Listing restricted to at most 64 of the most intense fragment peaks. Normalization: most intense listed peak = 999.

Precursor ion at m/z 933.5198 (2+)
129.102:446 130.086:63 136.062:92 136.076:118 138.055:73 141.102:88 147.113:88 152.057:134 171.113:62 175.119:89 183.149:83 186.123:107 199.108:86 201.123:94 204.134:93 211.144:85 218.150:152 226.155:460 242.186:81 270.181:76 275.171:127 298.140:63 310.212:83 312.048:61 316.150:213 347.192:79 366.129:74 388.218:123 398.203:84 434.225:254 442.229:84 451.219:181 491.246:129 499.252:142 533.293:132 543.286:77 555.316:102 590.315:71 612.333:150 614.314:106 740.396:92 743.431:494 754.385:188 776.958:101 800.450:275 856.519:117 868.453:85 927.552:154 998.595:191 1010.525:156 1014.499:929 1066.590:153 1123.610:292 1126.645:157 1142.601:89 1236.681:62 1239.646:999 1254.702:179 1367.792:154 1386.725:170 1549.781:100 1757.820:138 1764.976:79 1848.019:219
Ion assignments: 147.113 y1, 218.150 y2, 347.192 y3, 434.225 y4, 533.293 y5, 743.431 y7, 856.519 y8, 927.552 y9, 998.595 y10, 1126.645 y11, 1254.702 y12, 1367.792 y13, 776.958 y14^2+, 1764.976 y16, 199.108 b2, 499.252 b4, 612.333 b5, 740.396 b6, 868.453 b7, 1010.525 b9, 1123.610 b10, 129.102 y1-H2O, 130.086 y1-NH3, 201.123 y2-NH3, 555.316 y11-NH3^2+, 171.113 a2, 298.140 int(VSE-H2O), 310.212 int(PIV), 316.150 int(VSE), 398.203 int(PDK[Carbamidomethyl])
Possible sequences: {"TPDK[Carbamidomethyl]LQQAALPIVSEAK": "moderate, 65%", "TPD[Carbamidomethyl]KLQQAALPIVSEAK": "very weak, 10%"}
The doubt is over which residue is modified.

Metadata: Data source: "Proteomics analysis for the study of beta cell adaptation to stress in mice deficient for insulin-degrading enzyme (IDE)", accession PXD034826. Source species: Mus musculus. Sample conditions: strain: NOD; material: pancreatic islets. The sample was digested using trypsin. MS/MS acquired on timsTOF. Fragments with a clear isotope pattern were recalculated as singly charged ions.